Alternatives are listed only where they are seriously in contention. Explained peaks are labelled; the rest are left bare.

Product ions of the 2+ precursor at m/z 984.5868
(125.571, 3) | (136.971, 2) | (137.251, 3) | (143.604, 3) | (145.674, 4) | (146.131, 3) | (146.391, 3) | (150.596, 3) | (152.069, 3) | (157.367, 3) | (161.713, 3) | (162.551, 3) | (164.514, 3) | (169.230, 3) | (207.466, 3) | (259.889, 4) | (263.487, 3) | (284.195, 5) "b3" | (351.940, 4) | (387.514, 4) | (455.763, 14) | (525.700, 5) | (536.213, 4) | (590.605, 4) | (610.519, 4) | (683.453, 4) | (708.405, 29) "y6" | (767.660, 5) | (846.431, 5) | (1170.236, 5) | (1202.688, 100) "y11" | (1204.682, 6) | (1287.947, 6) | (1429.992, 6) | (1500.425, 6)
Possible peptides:
  VAIVQAALPQGIVPFVFAK	60%
Neutral mass: 1967.159 Da

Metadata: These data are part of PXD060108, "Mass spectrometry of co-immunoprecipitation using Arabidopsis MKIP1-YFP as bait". Source organism: Arabidopsis thaliana. The sample: strain: Col-0; extract: anti-YFP co-immunoprecipitate. Digestion enzyme: trypsin. These spectra were measured on Q Exactive. Where isotope peaks gave a fragment's charge, it was converted to its singly charged m/z.